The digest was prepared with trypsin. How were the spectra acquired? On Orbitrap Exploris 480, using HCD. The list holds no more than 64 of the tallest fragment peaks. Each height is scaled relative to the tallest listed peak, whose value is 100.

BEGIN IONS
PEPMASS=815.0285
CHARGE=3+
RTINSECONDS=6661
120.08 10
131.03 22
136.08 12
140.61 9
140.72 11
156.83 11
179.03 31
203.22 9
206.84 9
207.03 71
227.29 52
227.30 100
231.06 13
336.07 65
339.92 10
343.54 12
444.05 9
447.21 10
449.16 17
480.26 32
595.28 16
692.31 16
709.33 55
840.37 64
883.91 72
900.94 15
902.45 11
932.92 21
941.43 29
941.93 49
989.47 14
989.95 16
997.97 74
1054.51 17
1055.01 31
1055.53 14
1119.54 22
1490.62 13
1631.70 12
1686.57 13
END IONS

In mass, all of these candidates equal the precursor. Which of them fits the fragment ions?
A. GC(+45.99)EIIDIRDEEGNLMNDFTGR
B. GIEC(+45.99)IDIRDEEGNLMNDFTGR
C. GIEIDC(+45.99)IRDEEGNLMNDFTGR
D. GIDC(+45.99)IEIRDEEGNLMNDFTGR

(A)

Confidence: very strong
Identified fragments: 120.08 -> imm F; 179.03 -> a2+; 207.03 -> b2+; 336.07 -> b3+; 449.16 -> b4+; 480.26 -> y4+; 595.28 -> y5+; 692.31 -> y6-NH3+; 709.33 -> y6+; 840.37 -> y7+; 883.91 -> y15++; 932.92 -> y16-NH3++; 941.43 -> y16++; 941.93 -> y16++ iso1; 989.47 -> y17-NH3++; 997.97 -> y17++; 1054.51 -> y18++; 1055.01 -> y18++ iso1; 1490.62 -> b13+